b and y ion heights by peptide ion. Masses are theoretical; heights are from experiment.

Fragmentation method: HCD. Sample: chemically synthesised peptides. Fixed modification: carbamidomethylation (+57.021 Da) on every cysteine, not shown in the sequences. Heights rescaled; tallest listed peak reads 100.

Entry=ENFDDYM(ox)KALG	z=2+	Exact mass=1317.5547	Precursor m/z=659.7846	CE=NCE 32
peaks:
• 189.123 (58) y2
• 244.093 (100) b2
• 388.255 (48) y4
• 391.161 (9) b3
• 530.208 (6) b8²⁺
• 535.291 (22) y5
• 621.215 (6) b5
• 698.354 (16) y6
• 784.278 (8) b6
• 813.381 (21) y7
• 928.408 (30) y8
• 931.314 (15) b7
• 1059.409 (7) b8
• 1075.476 (20) y9
• 1130.446 (35) b9

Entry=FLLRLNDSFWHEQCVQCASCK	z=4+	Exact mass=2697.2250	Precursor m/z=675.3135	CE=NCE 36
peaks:
• 147.113 (48) y1
• 261.160 (26) b2
• 307.143 (66) y2
• 377.155 (10) y6²⁺
• 394.175 (79) y3
• 426.689 (6) y7²⁺
• 465.213 (56) y4
• 480.269 (6) b8²⁺
• 530.345 (6) b4
• 625.243 (100) y5
• 646.843 (8) b10²⁺
• 703.784 (15) y11²⁺
• 715.372 (29) b11²⁺
• 745.347 (10) b17³⁺
• 753.302 (42) y6
• 757.472 (6) b6
• 775.670 (7) y18³⁺
• 779.894 (64) b12²⁺
• 813.365 (15) y19³⁺
• 843.923 (68) b13²⁺
• 851.380 (32) b20³⁺
• 872.499 (46) b7
• 923.938 (26) b14²⁺
• 959.531 (24) b8
• 1012.401 (13) y8
• 1106.599 (25) b9
• 1140.459 (7) y9
• 1269.502 (8) y10
• 1292.679 (38) b10
• 1429.738 (7) b11

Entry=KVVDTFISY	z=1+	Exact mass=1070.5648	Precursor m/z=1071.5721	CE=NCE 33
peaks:
• 228.171 (12) b2
• 269.113 (9) y2
• 327.239 (44) b3
• 442.266 (67) b4
• 543.314 (43) b5
• 690.382 (100) b6
• 803.466 (98) b7
• 890.498 (34) b8

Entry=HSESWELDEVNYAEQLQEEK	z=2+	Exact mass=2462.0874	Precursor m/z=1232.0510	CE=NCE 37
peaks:
• 147.113 (33) y1
• 225.098 (100) b2
• 276.155 (26) y2
• 354.141 (35) b3
• 405.198 (15) y3
• 441.173 (21) b4
• 533.257 (30) y4
• 627.252 (24) b5
• 646.341 (39) y5
• 756.295 (29) b6
• 774.399 (17) y6
• 869.379 (23) b7
• 903.442 (17) y7
• 974.479 (24) y8
• 984.406 (32) b8
• 1113.448 (19) b9
• 1212.517 (16) b10
• 1326.560 (20) b11

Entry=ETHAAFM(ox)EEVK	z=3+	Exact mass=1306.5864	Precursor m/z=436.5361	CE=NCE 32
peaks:
• 147.113 (98) y1
• 231.098 (11) b2
• 246.181 (100) y2
• 255.619 (5) b5²⁺
• 368.156 (20) b3
• 375.224 (20) y3
• 399.689 (5) y6²⁺
• 439.194 (36) b4
• 504.266 (93) y4
• 510.231 (61) b5
• 539.255 (5) y9²⁺
• 651.302 (48) y5
• 657.299 (43) b6
• 798.370 (7) y6
• 804.334 (2) b7
• 869.407 (5) y7
• 940.444 (5) y8

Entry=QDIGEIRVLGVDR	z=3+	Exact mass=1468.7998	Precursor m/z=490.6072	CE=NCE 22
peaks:
• 175.119 (3) y1
• 244.093 (8) b2
• 280.164 (2) y5²⁺
• 357.177 (2) b3
• 389.214 (3) y3
• 407.748 (9) y7²⁺
• 446.236 (26) y4
• 456.251 (2) b8²⁺
• 464.290 (43) y8²⁺
• 528.812 (14) y9²⁺
• 557.322 (100) y10²⁺
• 559.320 (5) y5
• 613.864 (33) y11²⁺
• 658.388 (3) y6
• 671.378 (14) y12²⁺

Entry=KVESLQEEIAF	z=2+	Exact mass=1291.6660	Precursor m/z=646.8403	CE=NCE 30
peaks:
• 166.086 (77) y1
• 228.171 (2) b2
• 237.123 (64) y2
• 343.198 (5) b6²⁺
• 350.207 (2) y3
• 357.213 (16) b3
• 407.719 (11) b7²⁺
• 444.245 (4) b4
• 472.240 (24) b8²⁺
• 528.782 (3) b9²⁺
• 557.329 (15) b5
• 564.301 (2) b10²⁺
• 685.388 (20) b6
• 814.430 (29) b7
• 943.473 (100) b8
• 1056.557 (45) b9
• 1127.594 (18) b10

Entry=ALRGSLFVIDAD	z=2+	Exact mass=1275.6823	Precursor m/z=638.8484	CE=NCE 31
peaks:
• 134.045 (11) y1
• 185.128 (9) b2
• 205.082 (27) y2
• 320.109 (12) y3
• 341.230 (3) b3
• 373.221 (7) b7²⁺
• 422.756 (15) b8²⁺
• 433.193 (4) y4
• 536.811 (4) b10²⁺
• 598.367 (13) b6
• 745.436 (79) b7
• 844.504 (100) b8
• 957.588 (31) b9
• 1072.615 (33) b10
• 1092.568 (2) y10

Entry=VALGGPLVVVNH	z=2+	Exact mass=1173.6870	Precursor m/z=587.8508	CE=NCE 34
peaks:
• 156.077 (33) y1
• 171.113 (100) b2
• 270.120 (56) y2
• 284.197 (8) b3
• 341.218 (5) b4
• 369.188 (48) y3
• 389.235 (31) y7²⁺
• 398.240 (3) b5
• 417.745 (7) y8²⁺
• 468.257 (70) y4
• 502.798 (5) y10²⁺
• 567.325 (38) y5
• 608.377 (5) b7
• 680.409 (12) y6
• 707.445 (4) b8
• 777.462 (27) y7
• 834.483 (20) y8
• 891.505 (59) y9
• 1004.589 (17) y10
• 1075.626 (6) y11

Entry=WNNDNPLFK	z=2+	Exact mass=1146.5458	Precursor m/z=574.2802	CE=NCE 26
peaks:
• 147.113 (32) y1
• 294.181 (49) y2
• 301.130 (25) b2
• 407.265 (6) y3
• 415.172 (4) b3
• 504.318 (47) y4
• 530.199 (4) b4
• 618.361 (28) y5
• 644.242 (5) b5
• 733.388 (29) y6
• 847.431 (100) y7
• 854.379 (4) b7
• 961.474 (86) y8
• 1001.448 (9) b8

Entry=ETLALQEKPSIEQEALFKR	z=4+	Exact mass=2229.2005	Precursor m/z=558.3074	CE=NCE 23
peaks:
• 231.098 (3) b2
• 317.705 (1) y5²⁺
• 439.910 (8) y11³⁺
• 446.256 (1) y7²⁺
• 450.282 (1) y3
• 482.609 (4) y12³⁺
• 510.777 (2) y8²⁺
• 525.623 (11) y13³⁺
• 549.295 (7) b10²⁺
• 567.319 (2) y9²⁺
• 568.309 (61) y14³⁺
• 606.004 (100) y15³⁺
• 610.835 (3) y10²⁺
• 629.683 (80) y16³⁺
• 634.404 (1) y5
• 659.362 (26) y11²⁺
• 667.377 (33) y17³⁺
• 701.060 (2) y18³⁺
• 787.930 (2) y13²⁺